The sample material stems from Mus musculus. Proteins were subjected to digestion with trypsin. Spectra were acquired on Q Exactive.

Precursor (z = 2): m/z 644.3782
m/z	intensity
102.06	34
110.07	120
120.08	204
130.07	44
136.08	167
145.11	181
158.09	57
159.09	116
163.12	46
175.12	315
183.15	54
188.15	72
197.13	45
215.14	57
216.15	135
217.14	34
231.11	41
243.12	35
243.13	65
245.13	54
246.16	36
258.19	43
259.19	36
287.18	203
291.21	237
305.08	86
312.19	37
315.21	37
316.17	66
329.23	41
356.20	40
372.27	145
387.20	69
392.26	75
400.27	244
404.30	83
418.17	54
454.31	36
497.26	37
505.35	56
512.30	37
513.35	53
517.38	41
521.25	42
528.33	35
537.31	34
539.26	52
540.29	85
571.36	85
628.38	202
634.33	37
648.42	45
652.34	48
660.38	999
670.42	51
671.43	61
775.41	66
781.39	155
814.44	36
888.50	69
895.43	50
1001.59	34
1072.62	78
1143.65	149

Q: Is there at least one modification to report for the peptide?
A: Yes. What should be reported: an iTRAQ 4-plex tag on the N-terminus.

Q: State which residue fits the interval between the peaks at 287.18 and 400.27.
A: The gap is 113.09, which matches leucine or isoleucine (L/I), residue mass 113.08.

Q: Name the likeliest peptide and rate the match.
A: (+144.10)-AALLDPFAAVR (very strong)

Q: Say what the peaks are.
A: immonium F 120.08; cleaved tag 145.11; y(1)-NH3 158.09; y(1) 175.12; a(1) 188.15; b(1) 216.15; int PF 245.13; a(2) 259.19; b(2) 287.18; int PFA 316.17; a(3) 372.27; int PFAA 387.20; b(3) 400.27; b(4) 513.35; b(5) 628.38; y(6) 660.38; y(7) 775.41; y(8) 888.50; y(9) 1001.59; y(10) 1072.62

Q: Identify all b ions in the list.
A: b1, b2, b3, b4 and b5.

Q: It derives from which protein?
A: Dynein axonemal assembly factor 5 (Dnaaf5, B9EJR8), residues 171 to 181.

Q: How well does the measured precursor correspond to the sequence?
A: The calculated m/z comes out at 644.3807, for an error of -3.9 ppm.